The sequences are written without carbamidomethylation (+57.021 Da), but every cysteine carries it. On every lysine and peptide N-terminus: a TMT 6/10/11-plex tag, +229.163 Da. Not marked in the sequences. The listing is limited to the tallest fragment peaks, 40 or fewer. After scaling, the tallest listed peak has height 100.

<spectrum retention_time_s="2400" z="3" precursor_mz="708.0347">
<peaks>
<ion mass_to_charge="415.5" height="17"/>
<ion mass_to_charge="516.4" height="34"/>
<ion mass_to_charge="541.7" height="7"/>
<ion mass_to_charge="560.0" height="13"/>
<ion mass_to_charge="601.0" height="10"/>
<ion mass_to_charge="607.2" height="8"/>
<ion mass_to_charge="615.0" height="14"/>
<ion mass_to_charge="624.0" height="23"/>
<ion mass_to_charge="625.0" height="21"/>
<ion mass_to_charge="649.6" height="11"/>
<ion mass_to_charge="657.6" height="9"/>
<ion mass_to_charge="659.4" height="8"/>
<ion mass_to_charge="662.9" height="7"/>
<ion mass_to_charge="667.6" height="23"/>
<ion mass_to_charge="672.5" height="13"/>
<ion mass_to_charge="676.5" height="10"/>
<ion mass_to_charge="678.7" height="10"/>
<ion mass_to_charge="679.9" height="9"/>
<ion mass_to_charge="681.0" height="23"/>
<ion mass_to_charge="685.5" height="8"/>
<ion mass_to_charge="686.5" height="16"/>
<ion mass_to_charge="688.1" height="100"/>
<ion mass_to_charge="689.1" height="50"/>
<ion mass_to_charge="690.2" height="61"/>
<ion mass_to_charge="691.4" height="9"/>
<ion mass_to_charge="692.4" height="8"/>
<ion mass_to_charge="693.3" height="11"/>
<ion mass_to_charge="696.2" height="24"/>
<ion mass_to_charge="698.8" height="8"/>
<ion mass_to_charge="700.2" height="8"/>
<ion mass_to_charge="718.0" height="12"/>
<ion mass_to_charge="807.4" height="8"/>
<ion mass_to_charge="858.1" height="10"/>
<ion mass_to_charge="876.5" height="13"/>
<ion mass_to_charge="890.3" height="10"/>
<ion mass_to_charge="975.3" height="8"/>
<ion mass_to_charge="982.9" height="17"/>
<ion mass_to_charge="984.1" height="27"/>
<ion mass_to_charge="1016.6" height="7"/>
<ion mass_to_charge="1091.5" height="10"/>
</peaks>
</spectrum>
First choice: KQNSN(+0.98)SQSTPGSSGQR - tentative; or KQN(+0.98)SNSQSTPGSSGQR - doubtful; or KQ(+0.98)NSNSQSTPGSSGQR - doubtful
Localization is not certain.
Neutral mass: 2121.082 Da
Peak identities, assuming the first:
688.1,y(7)
876.5,y(9)
1091.5,y(11)
415.5,b(3)^2+
516.4,b(5)^2+
560.0,b(6)^2+
624.0,b(7)^2+
667.6,b(8)^2+
718.0,b(9)^2+
689.1,y(7) iso1

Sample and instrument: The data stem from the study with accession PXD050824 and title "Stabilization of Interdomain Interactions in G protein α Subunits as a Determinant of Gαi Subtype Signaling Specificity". The sample was obtained from Homo sapiens. Proximity-labeling proteomics compared the interaction partners of the closely related G protein subunits Gαi1 and Gαi2 to explain why Gαi1 engages targets such as PDZ-RhoGEF more strongly. Labeled proteins were digested on bead, multiplexed with TMT 11-plex and fractionated, so each run mixes all conditions. enzyme=trypsin. MS/MS on Orbitrap Fusion, fragmentation by CID. Fragment masses are of low resolution, good to about 0.5 m/z.